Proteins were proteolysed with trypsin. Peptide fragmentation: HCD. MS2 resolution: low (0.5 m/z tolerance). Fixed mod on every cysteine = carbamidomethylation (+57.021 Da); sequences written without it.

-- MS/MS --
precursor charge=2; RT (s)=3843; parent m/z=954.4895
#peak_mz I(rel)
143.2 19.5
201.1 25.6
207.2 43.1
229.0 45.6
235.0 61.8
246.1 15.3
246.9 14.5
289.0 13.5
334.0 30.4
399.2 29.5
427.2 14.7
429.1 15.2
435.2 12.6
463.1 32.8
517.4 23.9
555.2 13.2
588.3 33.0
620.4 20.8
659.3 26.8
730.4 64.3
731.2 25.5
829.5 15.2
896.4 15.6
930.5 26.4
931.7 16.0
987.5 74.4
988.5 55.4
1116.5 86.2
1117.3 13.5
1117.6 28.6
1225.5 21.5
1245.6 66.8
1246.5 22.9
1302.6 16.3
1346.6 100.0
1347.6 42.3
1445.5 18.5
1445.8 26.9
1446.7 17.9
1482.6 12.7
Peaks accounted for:
246.1	y2 +AR
517.4	y5 +ATV
588.3	y6 +A
659.3	y7 +A
730.4	y8 +A
829.5	y9 +V
930.5	y10 +T
987.5	y11 +G
1116.5	y12 +E
1245.6	y13 +E
1346.6	y14 +T
1445.8	y15 +V
235.0	b2 +SF
334.0	b3 +V
463.1	b4 +E
1302.6	b13-H2O
207.2	a2
435.2	a4
731.2	y8 isotope
931.7	y10 isotope
988.5	y11 isotope
1246.5	y13 isotope
1347.6	y14 isotope
1446.7	y15 isotope
Possible sequences:
1. SFVEVTEEGTVAAAATVAR (confident)
Mods: none
Formula: C82H134N22O30
Calculated monoisotopic mass: 1906.9636 Da
Error: +0.4 ppm
Share of listed intensity explained: 74%
Neutral mass: 1906.964 Da